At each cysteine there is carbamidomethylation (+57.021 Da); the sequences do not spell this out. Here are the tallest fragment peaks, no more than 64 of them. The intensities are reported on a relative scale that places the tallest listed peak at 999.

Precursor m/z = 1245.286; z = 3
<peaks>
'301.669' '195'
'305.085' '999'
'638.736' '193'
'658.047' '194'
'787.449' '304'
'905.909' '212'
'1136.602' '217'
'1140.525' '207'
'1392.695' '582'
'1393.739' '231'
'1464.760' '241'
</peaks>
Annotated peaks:
y10	1136.60
y13	1393.74
y14	1464.76
b11	1140.53
Sequence: NDGNPATHSFVTSPDLVVAM[Oxidation]SIAGSLSFN[Deamidated]PLTDTLK
Certainty: 45%
Neutral mass: 3732.836 Da

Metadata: Sampled organism(s): Sordaria macrospora. The study compares the proteomes of wild-type Sordaria macrospora sexual spores (ascospores) and vegetative mycelium to understand spore stress resistance. Three biological replicates per stage were analysed by label-free quantitative LC-MS after gel fractionation of each sample. Experimental condition: genotype: wild type; medium: SWG medium. Cleavage enzyme: trypsin. The spectra come from Q Exactive HF, and fragmentation was by HCD.